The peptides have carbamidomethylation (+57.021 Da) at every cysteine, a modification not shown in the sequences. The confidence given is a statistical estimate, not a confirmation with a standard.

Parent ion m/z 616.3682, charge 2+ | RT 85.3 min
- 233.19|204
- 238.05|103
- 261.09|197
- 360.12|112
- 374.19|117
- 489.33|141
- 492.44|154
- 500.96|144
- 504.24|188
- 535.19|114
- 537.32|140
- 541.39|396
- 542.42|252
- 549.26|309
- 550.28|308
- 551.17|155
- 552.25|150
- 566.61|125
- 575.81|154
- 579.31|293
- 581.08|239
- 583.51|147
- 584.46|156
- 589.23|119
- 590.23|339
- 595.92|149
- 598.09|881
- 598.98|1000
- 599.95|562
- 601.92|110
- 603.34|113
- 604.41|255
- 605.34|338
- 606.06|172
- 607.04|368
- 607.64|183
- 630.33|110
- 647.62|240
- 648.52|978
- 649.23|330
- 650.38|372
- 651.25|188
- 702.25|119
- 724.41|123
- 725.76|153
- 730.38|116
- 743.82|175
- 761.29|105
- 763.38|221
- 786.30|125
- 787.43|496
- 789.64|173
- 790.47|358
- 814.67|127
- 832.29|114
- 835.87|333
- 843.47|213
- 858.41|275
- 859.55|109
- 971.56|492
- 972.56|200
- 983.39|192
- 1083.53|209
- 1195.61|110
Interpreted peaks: 504.24 [y4], 730.38 [y6 +IL], 787.43 [y7 +G], 858.41 [y8 +A], 971.56 [y9 +L], 261.09 [b2 +LF], 374.19 [b3 +L], 843.47 [b8], 233.19 [a2], 607.04 [parent-H2O++], 859.55 [y8 iso1]
Rank 1: LFLAGILDELK (prob. 0.99)
Mods: none | Chemical formula: C59H98N12O16 | Monoisotopic mass: 1230.7224 Da | Error: -0.4 ppm | Explained intensity: 18% | Bonds covered: 6 of 10 | Neutral mass: 1230.722 Da | Stretches of unproven order: L1-F2, E9-K11

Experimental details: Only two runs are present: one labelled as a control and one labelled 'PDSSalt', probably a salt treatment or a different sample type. The proteins underwent trypsin digestion. How were the ions fragmented? By CID. Low-resolution MS/MS; allow 0.5 m/z on fragment masses.